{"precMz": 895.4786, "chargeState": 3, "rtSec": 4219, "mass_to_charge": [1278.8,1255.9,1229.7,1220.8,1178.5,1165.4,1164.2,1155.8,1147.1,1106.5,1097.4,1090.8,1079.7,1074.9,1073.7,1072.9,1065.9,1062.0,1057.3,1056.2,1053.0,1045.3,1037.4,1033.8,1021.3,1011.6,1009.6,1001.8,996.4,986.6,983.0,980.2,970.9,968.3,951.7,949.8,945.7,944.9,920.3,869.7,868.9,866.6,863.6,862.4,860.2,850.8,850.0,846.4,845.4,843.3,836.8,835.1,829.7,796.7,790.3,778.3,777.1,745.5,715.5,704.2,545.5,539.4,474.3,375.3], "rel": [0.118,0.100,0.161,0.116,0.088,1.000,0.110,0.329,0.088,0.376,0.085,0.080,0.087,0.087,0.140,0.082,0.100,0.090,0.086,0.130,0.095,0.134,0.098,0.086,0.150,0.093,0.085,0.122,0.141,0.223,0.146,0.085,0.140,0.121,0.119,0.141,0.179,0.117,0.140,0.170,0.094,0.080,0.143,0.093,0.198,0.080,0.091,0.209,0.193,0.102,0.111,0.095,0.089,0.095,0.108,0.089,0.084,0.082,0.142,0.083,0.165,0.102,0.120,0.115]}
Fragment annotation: [(375.3, "y3"), (474.3, "y4"), (545.5, "y5"), (745.5, "y7"), (846.4, "y8"), (868.9, "y16(2+)"), (949.8, "b9"), (863.6, "b16(2+)"), (920.3, "b17(2+)"), (970.9, "b18(2+)"), (1106.5, "b21(2+)"), (1155.8, "b22(2+)"), (1255.9, "b24(2+)"), (704.2, "y13(2+) or b13(2+)"), (1278.8, "b12 or y12")]
Sequences that fit: {"[Formyl]-TAVKPTPIILTDQGM[Oxidation]DLTSLAVEAR": "weak, 60%", "TAVKPT[Formyl]PIILTDQGM[Oxidation]DLTSLAVEAR": "very weak, 5%", "T[Formyl]AVKPTPIILTDQGM[Oxidation]DLTSLAVEAR": "very weak, 5%"}
The fragments leave the site open.
Measured neutral mass: 2683.414 Da

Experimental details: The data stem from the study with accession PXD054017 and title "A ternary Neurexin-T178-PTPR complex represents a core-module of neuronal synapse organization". The study's record names Mus musculus and Rattus norvegicus. The sample: material: brain membrane fraction; treatment: affinity purification with anti-RTN4R; method: Orbitrap Elite, CID top10. The protease used was trypsin. Fragments were measured at unit resolution, so match them within 0.5 m/z.